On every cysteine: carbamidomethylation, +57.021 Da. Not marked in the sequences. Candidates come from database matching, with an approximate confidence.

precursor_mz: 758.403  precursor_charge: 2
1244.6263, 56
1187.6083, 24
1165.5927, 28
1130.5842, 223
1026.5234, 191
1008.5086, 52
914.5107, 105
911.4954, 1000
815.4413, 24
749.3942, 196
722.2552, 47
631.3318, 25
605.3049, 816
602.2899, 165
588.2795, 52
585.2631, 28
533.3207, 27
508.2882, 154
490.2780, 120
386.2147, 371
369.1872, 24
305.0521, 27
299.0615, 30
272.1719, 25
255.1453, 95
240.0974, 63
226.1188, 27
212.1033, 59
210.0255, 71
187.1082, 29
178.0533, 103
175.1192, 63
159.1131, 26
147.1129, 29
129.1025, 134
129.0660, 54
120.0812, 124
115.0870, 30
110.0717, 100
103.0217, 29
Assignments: y1+ +R (175.1192) | y2+ +P (272.1719) | y4+ +GG (386.2147) | y6+ +SE (602.2899) | y9+ +PLV (911.4954) | y10+ +D (1026.5234) | b2+ +VS (187.1082) | b4+ +FR (490.2780) | b5+ +D (605.3049) | b7+ +PL (815.4413) | b8+ +V (914.5107) | b10+ +SE (1130.5842) | b11+ +G (1187.6083) | b12+ +G (1244.6263) | y2-NH3+ (255.1453) | y4-NH3+ (369.1872) | y6-NH3+ (585.2631) | y10-H2O+ (1008.5086) | y11-NH3+ (1165.5927) | b5-NH3+ (588.2795) | a2+ (159.1131) | p-H2O++ (749.3942) | int(GGP) (212.1033) | F immonium (120.0812)
Interpretation: VSFRDPLVSEGGPR - 99%
Explained intensity: 80%
Bond coverage: 9 of 13
Protein: Prickle planar cell polarity protein 3 (PRICKLE3, O43900)
Measured neutral mass: 1514.791 Da
Order not shown by the fragments: V1-S2, F3-R4, P6-L7, S9-E10

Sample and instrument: The sample was taken from Homo sapiens. Conditions of this sample: strain: U2OS; material: cells; method: Q Exactive HF. Digestion was done with trypsin. Method used for fragmentation: HCD.